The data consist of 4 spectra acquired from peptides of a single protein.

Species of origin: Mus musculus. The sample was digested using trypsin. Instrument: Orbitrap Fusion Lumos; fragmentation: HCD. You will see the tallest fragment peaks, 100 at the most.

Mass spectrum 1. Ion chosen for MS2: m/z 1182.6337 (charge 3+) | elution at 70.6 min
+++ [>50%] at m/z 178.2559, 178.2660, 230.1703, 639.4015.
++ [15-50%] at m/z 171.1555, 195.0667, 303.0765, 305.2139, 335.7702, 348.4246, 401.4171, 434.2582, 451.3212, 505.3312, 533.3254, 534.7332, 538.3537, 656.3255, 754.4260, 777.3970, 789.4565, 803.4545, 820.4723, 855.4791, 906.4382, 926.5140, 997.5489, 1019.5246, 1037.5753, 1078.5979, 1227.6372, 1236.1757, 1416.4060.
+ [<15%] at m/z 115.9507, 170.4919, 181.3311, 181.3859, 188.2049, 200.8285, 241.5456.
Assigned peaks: y3 639.4015 | b5 906.4382 | b6 1019.5246 | y1 451.3212 | b4 777.3970 | b1 434.2582 | y2 538.3537 | y4 754.4260 | b9++ 803.4545 | y9 1227.6372 | tag ion 305.2139 | b2 533.3254 | y7 997.5489 | y5 855.4791 | y6 926.5140 | a2 505.3312
Top hit: (tmtpro)-EVEDELGPK(tmtpro)PQLEM(ox)VTEAATDTSK(tmtpro) (0.99)

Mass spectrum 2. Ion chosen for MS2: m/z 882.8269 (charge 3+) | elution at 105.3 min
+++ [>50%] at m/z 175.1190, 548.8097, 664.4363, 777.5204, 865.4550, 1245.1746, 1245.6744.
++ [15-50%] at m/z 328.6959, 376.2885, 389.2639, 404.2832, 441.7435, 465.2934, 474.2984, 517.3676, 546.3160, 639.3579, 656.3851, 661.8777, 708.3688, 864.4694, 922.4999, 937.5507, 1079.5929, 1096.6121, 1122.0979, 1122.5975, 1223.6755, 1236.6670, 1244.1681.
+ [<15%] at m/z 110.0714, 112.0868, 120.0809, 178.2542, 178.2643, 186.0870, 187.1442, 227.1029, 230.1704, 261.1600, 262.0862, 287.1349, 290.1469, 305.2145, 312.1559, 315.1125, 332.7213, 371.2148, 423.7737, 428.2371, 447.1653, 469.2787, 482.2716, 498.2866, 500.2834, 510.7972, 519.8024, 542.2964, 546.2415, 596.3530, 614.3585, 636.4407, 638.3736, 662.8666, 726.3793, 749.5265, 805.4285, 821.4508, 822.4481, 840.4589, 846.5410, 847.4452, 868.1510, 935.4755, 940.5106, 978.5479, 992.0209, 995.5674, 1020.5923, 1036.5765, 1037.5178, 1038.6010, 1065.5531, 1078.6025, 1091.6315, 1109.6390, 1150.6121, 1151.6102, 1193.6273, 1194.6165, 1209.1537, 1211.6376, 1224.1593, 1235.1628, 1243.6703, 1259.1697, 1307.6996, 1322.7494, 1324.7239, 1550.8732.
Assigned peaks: b3 664.4363 | b4 777.5204 | y1 175.1190 | y9++ 548.8097 | y7-NH3 865.4550 | b1 404.2832 | b2 517.3676 | y7++ 441.7435 | y5++ 328.6959 | y9 1096.6121 | b5 937.5507 | y19++ isotope 1122.5975 | b8 1223.6755 | internal PEPLRD 708.3688 | y5-NH3 639.3579 | y7-H2O 864.4694 | y5 656.3851 | y9-NH3 1079.5929 | a1 376.2885 | y19++ 1122.0979 | y10-NH3 1194.6165 | tag ion 305.2145 | y9-H2O 1078.6025 | y11-NH3 1307.6996 | b6 1038.6010 | immonium F 120.0809 | y5-H2O 638.3736 | internal C(cam)TAN 447.1653 | y8++ 498.2866 | internal PLRD 482.2716 | b7 1109.6390 | y10 1211.6376 | y2 290.1469 | internal PE 227.1029 | y18++ 1065.5531 | internal TAN 287.1349 | y16++ 935.4755 | internal LF 261.1600 | y11 1324.7239 | b9 1322.7494 | y3-H2O 428.2371 | y10-H2O 1193.6273 | b6-H2O 1020.5923 | b7-H2O 1091.6315 | a3 636.4407 | y17++ 992.0209 | y11++ 662.8666 | a4 749.5265 | internal C(cam)T 262.0862 | y8 995.5674 | immonium R-NH3 112.0868 | internal AN 186.0870
Top hit: (tmtpro)-VLFIC(cam)TANVIDTIPEPLRDR (0.99)

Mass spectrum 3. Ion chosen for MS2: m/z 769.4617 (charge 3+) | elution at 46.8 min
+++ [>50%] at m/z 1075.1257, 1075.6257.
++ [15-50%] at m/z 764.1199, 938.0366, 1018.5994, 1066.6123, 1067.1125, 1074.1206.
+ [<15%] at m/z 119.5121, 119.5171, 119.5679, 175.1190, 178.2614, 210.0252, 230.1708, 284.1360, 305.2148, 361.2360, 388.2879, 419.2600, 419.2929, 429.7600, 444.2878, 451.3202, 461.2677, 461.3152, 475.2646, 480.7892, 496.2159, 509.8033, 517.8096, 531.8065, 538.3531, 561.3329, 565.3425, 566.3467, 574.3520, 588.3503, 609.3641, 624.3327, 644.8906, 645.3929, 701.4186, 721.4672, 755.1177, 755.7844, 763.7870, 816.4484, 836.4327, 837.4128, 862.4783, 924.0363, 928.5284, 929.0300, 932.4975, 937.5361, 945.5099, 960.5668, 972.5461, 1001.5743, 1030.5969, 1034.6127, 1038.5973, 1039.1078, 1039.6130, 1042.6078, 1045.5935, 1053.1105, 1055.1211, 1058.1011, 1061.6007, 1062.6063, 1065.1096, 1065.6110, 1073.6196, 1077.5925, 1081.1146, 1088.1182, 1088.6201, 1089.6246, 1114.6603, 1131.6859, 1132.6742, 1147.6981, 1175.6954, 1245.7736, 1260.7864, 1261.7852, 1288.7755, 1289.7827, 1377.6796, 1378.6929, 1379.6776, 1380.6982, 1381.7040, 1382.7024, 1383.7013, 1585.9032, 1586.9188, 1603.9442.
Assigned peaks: y6 1018.5994 | b7++ 531.8065 | b8++ 588.3503 | prec-NH3+++ 763.7870 | y1 451.3202 | b9++ isotope 645.3929 | b9++ 644.8906 | y3++ 361.2360 | tag ion 305.2148 | y6-NH3 1001.5743 | b6++ 475.2646 | b14++ isotope 929.0300 | y7 1131.6859 | b9 isotope 1289.7827 | y6++ 509.8033 | b7 1062.6063 | b8 1175.6954 | b1 461.3152 | b12 isotope 1586.9188 | y7++ 566.3467 | a8 1147.6981 | a7 1034.6127 | b9 1288.7755 | b14++ 928.5284 | b12 1585.9032 | a9 isotope 1261.7852 | a9 1260.7864 | y7-NH3 1114.6603 | y3 721.4672 | b6-NH3 932.4975
Top hit: (tmtpro)-RAGVTC(cam)IILPAENRK(tmtpro) (0.99)

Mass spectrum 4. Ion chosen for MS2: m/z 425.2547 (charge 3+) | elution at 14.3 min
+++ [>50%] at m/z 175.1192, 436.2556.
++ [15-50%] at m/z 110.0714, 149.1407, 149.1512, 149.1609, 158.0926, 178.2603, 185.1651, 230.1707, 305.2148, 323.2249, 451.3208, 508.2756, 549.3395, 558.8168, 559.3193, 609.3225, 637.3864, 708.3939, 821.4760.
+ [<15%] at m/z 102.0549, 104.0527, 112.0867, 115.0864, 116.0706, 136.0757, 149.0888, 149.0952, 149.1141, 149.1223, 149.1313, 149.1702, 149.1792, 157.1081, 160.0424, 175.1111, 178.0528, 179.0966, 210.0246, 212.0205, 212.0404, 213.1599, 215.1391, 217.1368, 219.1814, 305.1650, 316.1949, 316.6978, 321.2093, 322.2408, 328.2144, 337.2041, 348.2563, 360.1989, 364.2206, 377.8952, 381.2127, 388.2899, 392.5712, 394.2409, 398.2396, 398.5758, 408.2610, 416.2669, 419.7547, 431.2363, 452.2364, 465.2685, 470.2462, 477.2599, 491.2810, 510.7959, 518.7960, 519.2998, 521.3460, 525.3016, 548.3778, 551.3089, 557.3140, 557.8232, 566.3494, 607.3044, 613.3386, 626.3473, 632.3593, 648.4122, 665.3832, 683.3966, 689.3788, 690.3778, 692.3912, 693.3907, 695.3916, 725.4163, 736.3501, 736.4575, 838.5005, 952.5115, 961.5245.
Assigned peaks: y1 175.1192 | b1 436.2556 | b2 549.3395 | y5-NH3 609.3225 | tag ion 305.2148 | y6-NH3 708.3939 | immonium H 110.0714 | y7-NH3 821.4760 | y4-NH3 508.2756 | y1-NH3 158.0926 | immonium R-NH3 112.0867 | y5-NH3++ 305.1650 | y6 725.4163 | y5 626.3473 | y4 525.3016 | internal TGHR 452.2364 | a1 408.2610 | a2 521.3460 | b3 648.4122 | y1-H2O 157.1081 | y7 838.5005 | immonium M 104.0527 | y7++ 419.7547
Top hit: (tmtpro)-MIVTGHRR (0.98)

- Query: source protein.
  Lon protease homolog, mitochondrial (Lonp1, Q8CGK3).

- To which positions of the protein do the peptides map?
  MIVTGHRR (194-201), EVEDELGPKPQLEMVTEAATDTSK (234-257), VLFICTANVIDTIPEPLRDR (622-641), RAGVTCIILPAENRK (893-907).

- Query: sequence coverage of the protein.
  7% (67 of 949 residues).